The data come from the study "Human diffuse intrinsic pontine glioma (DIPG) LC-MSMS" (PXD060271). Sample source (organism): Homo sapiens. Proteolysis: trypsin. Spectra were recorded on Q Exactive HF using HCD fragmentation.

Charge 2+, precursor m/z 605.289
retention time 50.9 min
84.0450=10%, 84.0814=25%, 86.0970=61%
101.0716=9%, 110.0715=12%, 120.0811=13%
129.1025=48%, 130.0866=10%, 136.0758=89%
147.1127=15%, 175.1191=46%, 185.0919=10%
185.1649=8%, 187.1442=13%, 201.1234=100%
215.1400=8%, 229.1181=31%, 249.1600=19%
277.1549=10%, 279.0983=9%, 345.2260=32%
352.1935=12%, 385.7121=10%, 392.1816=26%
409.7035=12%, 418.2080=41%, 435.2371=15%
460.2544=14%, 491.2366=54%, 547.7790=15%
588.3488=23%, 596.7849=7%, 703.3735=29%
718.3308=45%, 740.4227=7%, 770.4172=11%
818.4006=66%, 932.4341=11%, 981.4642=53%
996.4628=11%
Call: DLYDDKDGLR
Confidence: 0.99
PTMs: none
Chemical formula: C51H80N14O20
Calculated mass: 1208.5673 Da
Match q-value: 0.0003
Fragment assignments: 84.0814 is immonium K-NH3, 86.0970 is immonium L/I, 136.0758 is immonium Y, 175.1191 is y1, 201.1234 is a2, 229.1181 is b2, 249.1600 is LY-CO internal, 277.1549 is LY internal, 279.0983 is YD internal, 345.2260 is y3, 352.1935 is y6 2+, 392.1816 is b3, 409.7035 is y7 2+, 460.2544 is y4, 491.2366 is y8 2+, 547.7790 is y9 2+, 588.3488 is y5, 703.3735 is y6, 818.4006 is y7, 981.4642 is y8